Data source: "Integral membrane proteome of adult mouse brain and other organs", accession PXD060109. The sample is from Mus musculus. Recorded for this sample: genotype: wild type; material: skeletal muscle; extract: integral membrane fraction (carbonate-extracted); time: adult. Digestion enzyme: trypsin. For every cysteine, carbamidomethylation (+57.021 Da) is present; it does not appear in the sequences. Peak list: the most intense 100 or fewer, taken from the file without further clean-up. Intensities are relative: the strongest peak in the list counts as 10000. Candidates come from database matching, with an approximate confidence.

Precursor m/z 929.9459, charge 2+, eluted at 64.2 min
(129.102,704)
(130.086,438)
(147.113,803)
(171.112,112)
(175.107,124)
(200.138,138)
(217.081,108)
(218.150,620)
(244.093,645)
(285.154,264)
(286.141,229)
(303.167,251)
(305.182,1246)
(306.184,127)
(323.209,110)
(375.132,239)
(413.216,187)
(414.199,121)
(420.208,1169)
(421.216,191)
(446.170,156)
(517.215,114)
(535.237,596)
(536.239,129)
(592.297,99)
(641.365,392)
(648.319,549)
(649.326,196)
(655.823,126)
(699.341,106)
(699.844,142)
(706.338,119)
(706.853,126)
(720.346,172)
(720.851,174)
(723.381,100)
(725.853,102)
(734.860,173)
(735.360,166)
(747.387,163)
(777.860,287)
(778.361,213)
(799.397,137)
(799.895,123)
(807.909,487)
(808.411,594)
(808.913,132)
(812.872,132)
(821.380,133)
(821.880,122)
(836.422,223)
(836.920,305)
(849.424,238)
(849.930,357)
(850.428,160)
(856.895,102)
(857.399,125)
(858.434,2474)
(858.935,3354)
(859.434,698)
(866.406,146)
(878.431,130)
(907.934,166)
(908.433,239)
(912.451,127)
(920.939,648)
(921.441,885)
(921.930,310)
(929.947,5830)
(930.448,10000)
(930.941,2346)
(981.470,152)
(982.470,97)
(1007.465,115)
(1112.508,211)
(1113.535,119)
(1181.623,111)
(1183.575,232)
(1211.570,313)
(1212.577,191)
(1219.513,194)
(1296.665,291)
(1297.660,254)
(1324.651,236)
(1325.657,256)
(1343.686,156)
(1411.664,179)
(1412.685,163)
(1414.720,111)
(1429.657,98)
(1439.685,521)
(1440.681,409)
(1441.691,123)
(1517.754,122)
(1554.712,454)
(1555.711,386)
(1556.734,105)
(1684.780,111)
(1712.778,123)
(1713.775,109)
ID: (fo)-DTPPKREEMVLDDSAK
ID confidence: probable
Modified residues: formylation on the N-terminus
Elemental formula: C77H127N21O30S
Precursor mass error: -0.3 ppm
Backbone bonds with an ion: 13 of 15
Species: Mus musculus
Order not shown by the fragments: P4-R6
Annotated peaks: p++ isotope (930.45), p++ (929.95), y15++ isotope (858.94), y15++ (858.43), y3 (305.18), y4 (420.21), p-NH3++ (921.44), y1 (147.11), y1-H2O (129.10), y15++ 2nd isotope (859.43), p-H2O++ (920.94), y2 (218.15), y5 (535.24), y14++ isotope (808.41), y6 (648.32), b12 (1439.69), y14++ (807.91), b13 (1554.71), y1-NH3 (130.09), b12 isotope (1440.68), b13 isotope (1555.71), y15-NH3++ (849.93), b10 (1211.57), a11 (1296.67), b13++ (777.86), b11 isotope (1325.66), a11 isotope (1297.66), y15-H2O++ (849.42), b11 (1324.65), a10 (1183.58), b13++ isotope (778.36), b9 (1112.51), y6 isotope (649.33), b10 isotope (1212.58), y4 isotope (421.22), b12++ isotope (720.85), b12++ (720.35), y7 (747.39), y15-NH3++ isotope (850.43), b8 (981.47), y2-H2O (200.14), y14-NH3++ (799.40), b14++ (821.38), y14++ 2nd isotope (808.91), y8 (878.43), y5 isotope (536.24), y3 isotope (306.18), b15++ isotope (857.40), y14-NH3++ isotope (799.90), b12 2nd isotope (1441.69), b15 (1712.78), b14++ isotope (821.88), y13 (1517.75), y9 (1007.47), a15 (1684.78), internal-PPK (323.21), b15 isotope (1713.78), a2 (217.08), b15++ (856.90), b6 (723.38), b8 isotope (982.47)